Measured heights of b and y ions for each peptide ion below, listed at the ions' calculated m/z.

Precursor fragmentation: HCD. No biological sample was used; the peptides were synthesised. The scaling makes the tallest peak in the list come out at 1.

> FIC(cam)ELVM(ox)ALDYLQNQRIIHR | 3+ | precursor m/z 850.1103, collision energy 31
mz 175.119 intens 0.38 [y1]
mz 261.160 intens 0.39 [b2]
mz 421.190 intens 0.38 [b3]
mz 550.233 intens 0.27 [b4]
mz 663.317 intens 0.15 [b5]
mz 670.881 intens 0.55 [y10²⁺]
mz 728.394 intens 0.16 [y11²⁺]
mz 784.936 intens 0.30 [y12²⁺]
mz 820.455 intens 0.64 [y13²⁺]
mz 893.973 intens 1.00 [y14²⁺]
mz 943.507 intens 0.85 [y15²⁺]
mz 1000.049 intens 0.47 [y16²⁺]
mz 1064.570 intens 0.43 [y17²⁺]
mz 1144.586 intens 0.89 [y18²⁺]

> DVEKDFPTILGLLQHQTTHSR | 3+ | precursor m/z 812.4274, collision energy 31
mz 175.119 intens 0.29 [y1]
mz 215.103 intens 0.38 [b2]
mz 262.151 intens 0.13 [y2]
mz 344.145 intens 0.11 [b3]
mz 399.210 intens 0.13 [y3]
mz 433.715 intens 0.23 [y7²⁺]
mz 472.240 intens 0.08 [b4]
mz 497.744 intens 0.06 [y8²⁺]
mz 500.258 intens 0.19 [y4]
mz 523.264 intens 0.03 [b9²⁺]
mz 554.286 intens 0.11 [y9²⁺]
mz 579.806 intens 0.04 [b10²⁺]
mz 587.267 intens 0.34 [b5]
mz 601.305 intens 0.35 [y5]
mz 608.316 intens 0.09 [b11²⁺]
mz 610.828 intens 0.04 [y10²⁺]
mz 639.339 intens 0.21 [y11²⁺]
mz 695.881 intens 0.25 [y12²⁺]
mz 729.364 intens 0.42 [y6]
mz 734.336 intens 0.24 [b6]
mz 752.423 intens 0.12 [y13²⁺]
mz 802.947 intens 0.08 [y14²⁺]
mz 831.388 intens 0.03 [b7]
mz 851.473 intens 1.00 [y15²⁺]
mz 853.959 intens 0.05 [b15²⁺]
mz 866.423 intens 0.62 [y7]
mz 925.008 intens 0.34 [y16²⁺]
mz 932.436 intens 0.10 [b8]
mz 982.521 intens 0.36 [y17²⁺]
mz 994.481 intens 0.45 [y8]
mz 1045.520 intens 0.12 [b9]
mz 1107.565 intens 0.37 [y9]
mz 1111.090 intens 0.11 [y19²⁺]
mz 1215.626 intens 0.11 [b11]
mz 1220.649 intens 0.10 [y10]
mz 1277.671 intens 0.42 [y11]
mz 1328.710 intens 0.04 [b12]
mz 1390.755 intens 0.21 [y12]

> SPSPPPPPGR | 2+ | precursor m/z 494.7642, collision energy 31
mz 175.119 intens 0.01 [y1]
mz 185.092 intens 0.24 [b2]
mz 262.153 intens 0.17 [y5²⁺]
mz 272.124 intens 0.08 [b3]
mz 310.679 intens 0.39 [y6²⁺]
mz 329.193 intens 0.02 [y3]
mz 359.206 intens 1.00 [y7²⁺]
mz 369.177 intens 0.04 [b4]
mz 402.722 intens 0.03 [y8²⁺]
mz 426.246 intens 0.08 [y4]
mz 451.248 intens 0.01 [y9²⁺]
mz 466.230 intens 0.01 [b5]
mz 523.299 intens 0.43 [y5]
mz 620.352 intens 0.60 [y6]
mz 717.404 intens 0.28 [y7]
mz 804.436 intens 0.22 [y8]

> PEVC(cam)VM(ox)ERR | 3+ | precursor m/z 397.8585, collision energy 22
mz 166.114 intens 0.11 [y2²⁺]
mz 175.119 intens 0.02 [y1]
mz 227.103 intens 0.23 [b2]
mz 230.635 intens 0.01 [y3²⁺]
mz 326.171 intens 0.03 [b3]
mz 331.220 intens 0.02 [y2]
mz 353.687 intens 0.02 [y5²⁺]
mz 433.702 intens 0.16 [y6²⁺]
mz 483.236 intens 0.93 [y7²⁺]
mz 486.202 intens 0.02 [b4]
mz 509.228 intens 0.01 [b8²⁺]
mz 547.758 intens 1.00 [y8²⁺]
mz 585.270 intens 0.01 [b5]
mz 861.348 intens 0.02 [b7]

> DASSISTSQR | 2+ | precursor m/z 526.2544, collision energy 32
mz 175.119 intens 0.08 [y1]
mz 187.071 intens 0.31 [b2]
mz 274.103 intens 0.07 [b3]
mz 303.178 intens 0.03 [y2]
mz 346.190 intens 0.01 [y6²⁺]
mz 361.135 intens 0.03 [b4]
mz 390.210 intens 0.08 [y3]
mz 433.222 intens 0.01 [y8²⁺]
mz 491.257 intens 0.34 [y4]
mz 578.289 intens 1.00 [y5]
mz 691.373 intens 0.29 [y6]
mz 778.405 intens 0.31 [y7]
mz 865.437 intens 0.28 [y8]

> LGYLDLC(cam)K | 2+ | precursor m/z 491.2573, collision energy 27
mz 147.113 intens 0.06 [y1]
mz 171.113 intens 0.22 [b2]
mz 307.143 intens 0.22 [y2]
mz 324.673 intens 0.01 [y5²⁺]
mz 334.176 intens 0.27 [b3]
mz 406.205 intens 0.18 [y6²⁺]
mz 420.228 intens 0.19 [y3]
mz 434.715 intens 0.02 [y7²⁺]
mz 447.260 intens 0.02 [b4]
mz 535.254 intens 0.65 [y4]
mz 562.287 intens 0.06 [b5]
mz 648.339 intens 0.72 [y5]
mz 675.371 intens 0.01 [b6]
mz 811.402 intens 0.47 [y6]
mz 868.423 intens 1.00 [y7]

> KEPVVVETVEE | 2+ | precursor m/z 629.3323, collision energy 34
mz 148.060 intens 1.00 [y1]
mz 258.145 intens 0.22 [b2]
mz 277.103 intens 0.27 [y2]
mz 326.705 intens 0.05 [b6²⁺]
mz 355.198 intens 0.02 [b3]
mz 376.171 intens 0.06 [y3]
mz 391.226 intens 0.06 [b7²⁺]
mz 441.750 intens 0.07 [b8²⁺]
mz 454.266 intens 0.15 [b4]
mz 477.219 intens 0.02 [y4]
mz 553.334 intens 0.45 [b5]
mz 555.806 intens 0.02 [b10²⁺]
mz 606.262 intens 0.03 [y5]
mz 652.403 intens 0.31 [b6]
mz 781.445 intens 0.23 [b7]
mz 882.493 intens 0.28 [b8]
mz 981.562 intens 0.16 [b9]
mz 1110.604 intens 0.06 [b10]

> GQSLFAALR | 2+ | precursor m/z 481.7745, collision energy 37
mz 175.119 intens 0.35 [y1]
mz 186.087 intens 0.48 [b2]
mz 273.119 intens 0.15 [b3]
mz 288.203 intens 0.07 [y2]
mz 289.176 intens 0.01 [y5²⁺]
mz 359.240 intens 0.17 [y3]
mz 430.277 intens 0.51 [y4]
mz 577.346 intens 0.95 [y5]
mz 690.430 intens 0.33 [y6]
mz 777.462 intens 1.00 [y7]

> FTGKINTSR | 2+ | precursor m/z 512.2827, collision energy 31
mz 175.119 intens 0.09 [y1]
mz 249.123 intens 0.21 [b2]
mz 262.151 intens 0.04 [y2]
mz 306.145 intens 0.01 [b3]
mz 359.714 intens 0.15 [y6²⁺]
mz 363.199 intens 0.07 [y3]
mz 388.225 intens 0.60 [y7²⁺]
mz 434.240 intens 0.05 [b4]
mz 438.749 intens 0.80 [y8²⁺]
mz 477.242 intens 0.54 [y4]
mz 547.324 intens 0.09 [b5]
mz 590.326 intens 0.93 [y5]
mz 661.367 intens 0.01 [b6]
mz 718.421 intens 0.14 [y6]
mz 762.414 intens 0.01 [b7]
mz 775.442 intens 1.00 [y7]
mz 849.446 intens 0.01 [b8]
mz 876.490 intens 0.17 [y8]

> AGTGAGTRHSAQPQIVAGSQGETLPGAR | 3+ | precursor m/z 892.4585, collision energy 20
mz 175.119 intens 0.06 [y1]
mz 303.178 intens 0.04 [y3]
mz 400.230 intens 0.83 [y4]
mz 513.314 intens 0.12 [y5]
mz 548.268 intens 0.42 [b12²⁺]
mz 572.291 intens 0.05 [y12²⁺]
mz 596.794 intens 0.06 [b13²⁺]
mz 614.362 intens 0.21 [y6]
mz 621.826 intens 0.08 [y13²⁺]
mz 660.824 intens 0.51 [b14²⁺]
mz 672.342 intens 0.04 [b8]
mz 717.366 intens 0.94 [b15²⁺]
mz 743.405 intens 0.09 [y7]
mz 766.900 intens 0.91 [b16²⁺]
mz 790.923 intens 0.52 [y16²⁺]
mz 800.426 intens 0.48 [y8]
mz 802.419 intens 1.00 [b17²⁺]
mz 809.401 intens 0.06 [b9]
mz 830.929 intens 0.19 [b18²⁺]
mz 854.952 intens 0.06 [y17²⁺]
mz 874.445 intens 0.17 [b19²⁺]
mz 896.433 intens 0.04 [b10]
mz 928.485 intens 0.11 [y9]
mz 938.475 intens 0.22 [b20²⁺]
mz 966.985 intens 0.05 [b21²⁺]
mz 967.470 intens 0.19 [b11]
mz 1015.517 intens 0.20 [y10]
mz 1031.507 intens 0.07 [b22²⁺]
mz 1072.538 intens 0.63 [y11]
mz 1082.031 intens 0.05 [b23²⁺]
mz 1095.529 intens 0.55 [b12]
mz 1143.575 intens 0.64 [y12]
mz 1242.644 intens 0.43 [y13]
mz 1355.728 intens 0.10 [y14]
mz 1580.839 intens 0.06 [y16]

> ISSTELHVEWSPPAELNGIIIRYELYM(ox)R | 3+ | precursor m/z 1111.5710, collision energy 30
mz 175.119 intens 0.19 [y1]
mz 518.246 intens 0.20 [b5]
mz 631.330 intens 0.17 [b6]
mz 721.895 intens 0.13 [y11²⁺]
mz 768.389 intens 0.83 [b7]
mz 867.457 intens 1.00 [b8]
mz 996.500 intens 0.49 [b9]
mz 1032.551 intens 0.81 [y17²⁺]
mz 1076.067 intens 0.32 [y18²⁺]
mz 1169.107 intens 0.38 [y19²⁺]
mz 1182.579 intens 0.41 [b10]
mz 1233.628 intens 0.70 [y20²⁺]
mz 1269.611 intens 0.34 [b11]
mz 1283.162 intens 0.37 [y21²⁺]